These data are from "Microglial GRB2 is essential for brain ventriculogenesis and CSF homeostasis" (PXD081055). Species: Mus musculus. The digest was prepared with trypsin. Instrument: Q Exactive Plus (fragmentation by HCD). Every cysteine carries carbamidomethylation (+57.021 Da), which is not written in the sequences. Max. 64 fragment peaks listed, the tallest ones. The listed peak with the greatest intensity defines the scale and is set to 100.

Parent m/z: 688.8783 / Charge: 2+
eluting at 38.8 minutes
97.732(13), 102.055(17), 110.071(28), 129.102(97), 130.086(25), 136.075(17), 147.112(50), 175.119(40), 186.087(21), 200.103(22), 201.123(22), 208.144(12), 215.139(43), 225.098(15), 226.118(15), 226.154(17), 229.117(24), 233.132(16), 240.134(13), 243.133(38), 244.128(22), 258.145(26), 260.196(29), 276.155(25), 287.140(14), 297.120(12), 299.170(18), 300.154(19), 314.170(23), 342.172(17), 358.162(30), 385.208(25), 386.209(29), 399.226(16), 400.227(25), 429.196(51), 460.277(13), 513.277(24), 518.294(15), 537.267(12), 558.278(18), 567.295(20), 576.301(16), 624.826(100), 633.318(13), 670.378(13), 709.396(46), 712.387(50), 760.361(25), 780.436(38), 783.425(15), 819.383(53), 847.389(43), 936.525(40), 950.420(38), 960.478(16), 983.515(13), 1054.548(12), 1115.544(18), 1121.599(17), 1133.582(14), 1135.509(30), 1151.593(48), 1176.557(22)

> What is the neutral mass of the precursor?
(m/z − 1.00728) × 2 = 1375.742 Da.

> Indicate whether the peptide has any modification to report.
No, nothing to report.

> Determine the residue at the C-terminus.
Lysine (K).

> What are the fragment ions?
147.112 [y1], 276.155 [y2], 712.387 [y6], 783.425 [y7], 983.515 [y9], 1054.548 [y10], 1151.593 [y11], 576.301 [y11(2+)], 624.826 [y12(2+)], 226.154 [b2], 129.102 [y1-H2O], 130.086 [y1-NH3], 258.145 [y2-H2O], 1133.582 [y11-H2O], 567.295 [y11-H2O(2+)], 208.144 [b2-H2O], 240.134 [internal PAA], 537.267 [internal PPAAEA], 102.055 [imm E]

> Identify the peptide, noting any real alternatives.
KPPAAEAPPLEEK
How sure: 90%

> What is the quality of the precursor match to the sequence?
theoretical_mz=688.8746; error=+5.3 ppm.

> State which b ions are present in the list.
b2.